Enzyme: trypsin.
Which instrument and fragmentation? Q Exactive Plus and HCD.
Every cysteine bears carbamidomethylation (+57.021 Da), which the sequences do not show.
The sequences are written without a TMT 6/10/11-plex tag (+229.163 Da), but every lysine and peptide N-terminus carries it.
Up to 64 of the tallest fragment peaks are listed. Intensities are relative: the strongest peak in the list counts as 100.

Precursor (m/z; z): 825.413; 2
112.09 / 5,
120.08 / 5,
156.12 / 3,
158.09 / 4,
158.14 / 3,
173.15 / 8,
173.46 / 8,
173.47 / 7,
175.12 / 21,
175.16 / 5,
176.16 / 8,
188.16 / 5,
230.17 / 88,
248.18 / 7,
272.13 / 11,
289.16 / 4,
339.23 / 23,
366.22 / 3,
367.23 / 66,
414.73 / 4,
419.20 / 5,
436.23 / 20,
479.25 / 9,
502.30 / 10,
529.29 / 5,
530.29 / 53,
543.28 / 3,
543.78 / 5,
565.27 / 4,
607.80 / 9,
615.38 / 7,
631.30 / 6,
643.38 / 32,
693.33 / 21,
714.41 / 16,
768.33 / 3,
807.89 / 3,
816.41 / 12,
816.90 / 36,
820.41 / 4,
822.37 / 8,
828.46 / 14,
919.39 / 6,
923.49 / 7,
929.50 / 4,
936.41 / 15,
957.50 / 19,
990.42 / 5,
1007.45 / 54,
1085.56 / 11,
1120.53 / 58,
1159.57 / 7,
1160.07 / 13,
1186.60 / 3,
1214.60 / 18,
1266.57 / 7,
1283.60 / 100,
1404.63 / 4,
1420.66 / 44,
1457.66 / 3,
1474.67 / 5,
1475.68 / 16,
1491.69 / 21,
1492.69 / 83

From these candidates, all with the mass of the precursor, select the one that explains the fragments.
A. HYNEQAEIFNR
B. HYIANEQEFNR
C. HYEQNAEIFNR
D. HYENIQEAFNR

HYIANEQEFNR, choice B.

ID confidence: almost certain
Assignments: 112.09 is immonium R-NH3; 120.08 is immonium F; 158.09 is y1-NH3; 175.12 is y1; 230.17 is tag ion; 272.13 is y2-NH3; 289.16 is y2; 339.23 is a1; 367.23 is b1; 414.73 is b5++; 419.20 is y3-NH3; 436.23 is y3; 479.25 is b6++; 502.30 is a2; 530.29 is b2; 543.28 is b7++; 565.27 is y4; 607.80 is b8++; 615.38 is a3; 643.38 is b3; 693.33 is y5; 714.41 is b4; 816.41 is precursor-H2O++; 816.90 is precursor-NH3++; 822.37 is y6; 828.46 is b5; 919.39 is y7-NH3; 929.50 is a6; 936.41 is y7; 957.50 is b6; 990.42 is y8-NH3; 1007.45 is y8; 1085.56 is b7; 1120.53 is y9; 1186.60 is a8; 1214.60 is b8; 1266.57 is y10-NH3; 1283.60 is y10